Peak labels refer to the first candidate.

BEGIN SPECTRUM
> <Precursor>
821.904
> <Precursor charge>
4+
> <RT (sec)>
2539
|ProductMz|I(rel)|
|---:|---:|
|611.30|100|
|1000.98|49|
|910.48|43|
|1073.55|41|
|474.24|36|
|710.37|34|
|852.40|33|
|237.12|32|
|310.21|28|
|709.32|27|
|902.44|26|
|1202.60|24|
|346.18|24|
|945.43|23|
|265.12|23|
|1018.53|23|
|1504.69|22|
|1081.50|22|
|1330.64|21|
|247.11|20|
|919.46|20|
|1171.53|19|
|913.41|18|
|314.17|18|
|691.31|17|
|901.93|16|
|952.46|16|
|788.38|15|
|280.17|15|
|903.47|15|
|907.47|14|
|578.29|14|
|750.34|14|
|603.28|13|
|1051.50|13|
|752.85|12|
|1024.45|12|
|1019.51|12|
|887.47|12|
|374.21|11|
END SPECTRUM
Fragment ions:
- 346.18: y3
- 474.24: y4
- 611.30: y5
- 710.37: y6
- 910.48: y8
- 1073.55: y9
- 1202.60: y10
- 1330.64: y11
- 265.12: b2
- 578.29: b5
- 247.11: b2-H2O
- 237.12: a2
- 310.21: internal PLV
- 314.17: internal AEL
Likeliest peptide: YTAELM(+15.99)PLVYTPTVGAAC(+57.02)QEYSLVHQNGR (0.55); or YTAELMPLVYTP(+15.99)TVGAAC(+57.02)QEYSLVHQNGR (0.35)
These differ only in where the modification sits.
Protein match: Malic enzyme (EmuJ_001145700, A0A068YNF1)
Location: 156-184
Observed mass: 3283.587 Da

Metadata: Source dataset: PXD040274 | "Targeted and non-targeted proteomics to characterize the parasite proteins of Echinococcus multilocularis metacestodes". Taxonomy: Echinococcus multilocularis. Conditions of this sample: material: metacestode vesicle tissue; method: nanoLC C18, Q Exactive, data-dependent label-free. Proteolysis: trypsin. How were the ions fragmented? By HCD.